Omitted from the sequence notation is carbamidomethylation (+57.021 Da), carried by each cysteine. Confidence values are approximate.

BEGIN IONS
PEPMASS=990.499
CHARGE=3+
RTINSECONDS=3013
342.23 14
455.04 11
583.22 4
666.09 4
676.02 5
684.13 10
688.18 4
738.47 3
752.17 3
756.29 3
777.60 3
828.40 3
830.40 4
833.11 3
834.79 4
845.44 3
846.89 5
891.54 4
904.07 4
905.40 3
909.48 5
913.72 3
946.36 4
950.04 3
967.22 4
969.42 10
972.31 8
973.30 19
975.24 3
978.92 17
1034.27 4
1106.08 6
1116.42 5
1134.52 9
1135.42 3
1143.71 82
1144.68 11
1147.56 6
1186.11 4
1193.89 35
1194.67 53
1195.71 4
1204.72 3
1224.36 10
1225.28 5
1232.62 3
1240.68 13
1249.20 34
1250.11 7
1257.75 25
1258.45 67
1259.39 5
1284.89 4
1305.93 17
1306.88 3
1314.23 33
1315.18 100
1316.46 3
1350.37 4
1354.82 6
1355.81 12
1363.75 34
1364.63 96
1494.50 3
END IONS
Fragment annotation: [(1134.52, "y9"), (1350.37, "y11 +SE"), (1143.71, "y20++"), (1193.89, "y21++ +T"), (1258.45, "y22++ +Q"), (1314.23, "y23++ +L"), (1364.63, "y24++ +V"), (342.23, "b3 +NQV"), (455.04, "b4 +L"), (583.22, "b5 +Q"), (684.13, "b6 +T"), (1249.20, "y22-H2O++"), (1305.93, "y23-H2O++ or y23-NH3++"), (1135.42, "y9 M+1")]
Leading candidate: NQVLQTPVYAGMAFVSEPLWNNPHEK
Estimated probability: 0.90
Mods: none
Elemental formula: C135H201N35O39S
Intensity explained: 48%
Bond coverage: 7 of 25
Protein: beta-N-acetylhexosaminidase (Amuc_1815, B2UN22)
Position in protein: 435-460
Organism: Akkermansia muciniphila

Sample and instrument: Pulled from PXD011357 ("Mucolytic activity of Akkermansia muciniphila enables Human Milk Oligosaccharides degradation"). The sample comes from Akkermansia muciniphila ATCC BAA-835. The study asks whether Akkermansia muciniphila can grow on human milk and degrade human milk oligosaccharides using its mucin-degrading enzymes. Label-free proteomics compared cells grown in basal medium with purified mucin (15 h) against cells grown with 10% human milk (48 h), with 4 biological replicates each and each gel lane cut into three slices. The sample: strain: Muc T (ATCC BAA-835); material: cells; genotype: wild type; medium: basal medium with 0.5% purified mucin; time: 15 h. The digest was prepared with trypsin. Spectra from LTQ Orbitrap, fragmentation method CID. Low-resolution MS/MS; allow 0.5 m/z on fragment masses.